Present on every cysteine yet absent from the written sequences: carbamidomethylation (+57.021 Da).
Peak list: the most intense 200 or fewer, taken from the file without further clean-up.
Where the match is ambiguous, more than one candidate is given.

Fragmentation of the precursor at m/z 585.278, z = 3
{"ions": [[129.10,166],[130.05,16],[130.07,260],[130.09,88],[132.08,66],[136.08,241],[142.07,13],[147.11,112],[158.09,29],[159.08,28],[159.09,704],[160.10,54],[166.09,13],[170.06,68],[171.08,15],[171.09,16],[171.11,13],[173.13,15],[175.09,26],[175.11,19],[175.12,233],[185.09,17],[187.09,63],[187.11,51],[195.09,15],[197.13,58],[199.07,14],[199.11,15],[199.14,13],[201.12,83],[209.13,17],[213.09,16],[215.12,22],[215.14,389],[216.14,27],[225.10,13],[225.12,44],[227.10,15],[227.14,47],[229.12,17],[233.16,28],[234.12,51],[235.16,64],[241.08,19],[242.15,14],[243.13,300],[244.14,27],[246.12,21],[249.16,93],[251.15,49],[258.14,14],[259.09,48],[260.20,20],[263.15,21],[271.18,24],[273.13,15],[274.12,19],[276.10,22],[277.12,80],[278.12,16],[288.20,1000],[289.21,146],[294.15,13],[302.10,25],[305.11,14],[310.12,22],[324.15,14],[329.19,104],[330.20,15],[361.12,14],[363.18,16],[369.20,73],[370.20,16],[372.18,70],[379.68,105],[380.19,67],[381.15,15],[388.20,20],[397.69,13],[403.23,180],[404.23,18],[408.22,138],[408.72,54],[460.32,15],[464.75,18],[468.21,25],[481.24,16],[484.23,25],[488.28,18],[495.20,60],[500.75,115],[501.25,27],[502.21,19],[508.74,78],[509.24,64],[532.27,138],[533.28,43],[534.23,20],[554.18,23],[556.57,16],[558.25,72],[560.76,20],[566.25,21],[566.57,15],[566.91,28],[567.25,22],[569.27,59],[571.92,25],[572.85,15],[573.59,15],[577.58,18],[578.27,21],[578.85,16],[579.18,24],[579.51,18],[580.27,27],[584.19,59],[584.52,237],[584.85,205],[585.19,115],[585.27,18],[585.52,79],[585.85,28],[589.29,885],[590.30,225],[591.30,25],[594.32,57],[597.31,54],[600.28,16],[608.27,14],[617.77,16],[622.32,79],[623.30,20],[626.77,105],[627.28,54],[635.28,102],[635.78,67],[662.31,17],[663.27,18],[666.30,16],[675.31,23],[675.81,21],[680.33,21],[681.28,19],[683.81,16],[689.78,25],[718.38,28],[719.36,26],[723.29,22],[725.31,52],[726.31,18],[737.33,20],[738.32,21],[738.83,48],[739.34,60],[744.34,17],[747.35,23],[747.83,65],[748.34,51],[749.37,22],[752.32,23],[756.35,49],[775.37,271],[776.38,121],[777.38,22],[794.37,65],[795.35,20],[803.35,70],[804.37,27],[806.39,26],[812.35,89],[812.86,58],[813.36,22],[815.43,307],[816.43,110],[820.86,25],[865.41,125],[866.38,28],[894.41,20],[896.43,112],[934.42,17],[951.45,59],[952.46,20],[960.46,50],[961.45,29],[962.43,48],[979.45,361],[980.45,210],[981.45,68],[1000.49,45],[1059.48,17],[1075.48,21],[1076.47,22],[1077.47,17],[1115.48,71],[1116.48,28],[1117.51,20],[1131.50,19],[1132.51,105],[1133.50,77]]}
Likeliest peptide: LEELHGDANWGEDLR
Estimated confidence: secure, 99%
PTMs: none; Molecular formula: C75H112N22O27; Monoisotopic mass: 1752.8067 Da; Intensity explained: 55%; Bonds covered: 13 of 14
Labelled peaks: 288.20: y2 | 589.29: y5 | 159.09: immonium W | 215.14: a2 | 979.45: b9 | 243.13: b2 | 775.37: y6 | 175.12: y1 | 590.30: y5 M+1 | 980.45: b9 M+1 | 403.23: y3 | 289.21: y2 M+1 | 532.27: y4 | 865.41: b8 | 776.38: y6 M+1 | 379.68: y6-NH3 2+ | 626.77: y11-NH3 2+ | 635.28: y11 2+ | 812.35: y14-NH3 2+ | 201.12: internal-DL-CO | 622.32: b5 | 1115.48: y10-NH3 | 372.18: b3 | 981.45: b9 M+2 | 635.78: y11 2+ M+1 | 794.37: b7 | 747.83: y13-NH3 2+ | 509.24: internal-EELH | 951.45: a9 | 812.86: y14-NH3 2+ M+1 | 594.32: a5 | 627.28: y11-NH3 2+ M+1 | 160.10: immonium W M+1 | 725.31: b13-NH3 2+ | 748.34: y13-NH3 2+ M+1 | 960.46: y8 | 756.35: y13 2+ | 251.15: internal-LH | 259.09: internal-EE | 225.12: b2-H2O | 533.28: y4 M+1 | 158.09: y1-NH3 | 1116.48: y10-NH3 M+1 | 216.14: a2 M+1 | 244.14: b2 M+1 | 591.30: y5 M+2 | 302.10: internal-GED | 271.18: y2-NH3 | 777.38: y6 M+2 | 813.36: y14-NH3 2+ M+2 | 310.12: internal-HGD | 1076.47: y9 M+1 | 1075.48: y9 | 952.46: a9 M+1 | 241.08: internal-EE-H2O | 404.23: y3 M+1 | 1077.47: y9 M+2 | 229.12: internal-DL | 381.15: internal-HGDA | 195.09: internal-HG | 397.69: b7 2+

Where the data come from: The sample is from Homo sapiens. The sample: material: peripheral blood mononuclear cell nuclear extract; treatment: none (nuclear proteome); extract: nuclear extract, FASP digest; method: label-free, SAX fractionation; fraction: SAX pH 3. Fragmentation | HCD.